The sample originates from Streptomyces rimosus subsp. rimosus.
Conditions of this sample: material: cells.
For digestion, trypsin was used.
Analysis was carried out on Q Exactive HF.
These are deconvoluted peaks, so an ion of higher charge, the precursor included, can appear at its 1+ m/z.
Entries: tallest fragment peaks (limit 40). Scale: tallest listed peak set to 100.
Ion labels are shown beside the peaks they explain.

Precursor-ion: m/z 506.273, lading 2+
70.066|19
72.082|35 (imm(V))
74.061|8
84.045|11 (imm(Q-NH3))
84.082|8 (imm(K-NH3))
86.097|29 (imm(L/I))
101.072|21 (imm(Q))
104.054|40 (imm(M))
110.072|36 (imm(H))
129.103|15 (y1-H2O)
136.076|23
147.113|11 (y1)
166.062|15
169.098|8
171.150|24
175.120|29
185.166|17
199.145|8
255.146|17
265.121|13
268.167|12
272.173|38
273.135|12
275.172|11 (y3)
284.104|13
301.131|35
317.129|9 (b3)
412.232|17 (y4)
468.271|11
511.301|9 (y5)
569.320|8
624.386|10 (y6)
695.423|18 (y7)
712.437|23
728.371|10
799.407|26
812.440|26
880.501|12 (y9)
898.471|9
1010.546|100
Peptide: MGQALVHGAK
Match confidence: secure
Mods: none
Elemental formula: C43H74N14O12S
Theoretical neutral mass: 1010.5331 Da
Backbone bonds with an ion: 7 of 9
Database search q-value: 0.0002
Protein: Threonine synthase (thrC2, A0ABY3YYI6)
Residues: 124-133
Organism: Streptomyces rimosus
Observed mass: 1010.531 Da
Stretches of unproven order: G2-Q3, G8-A9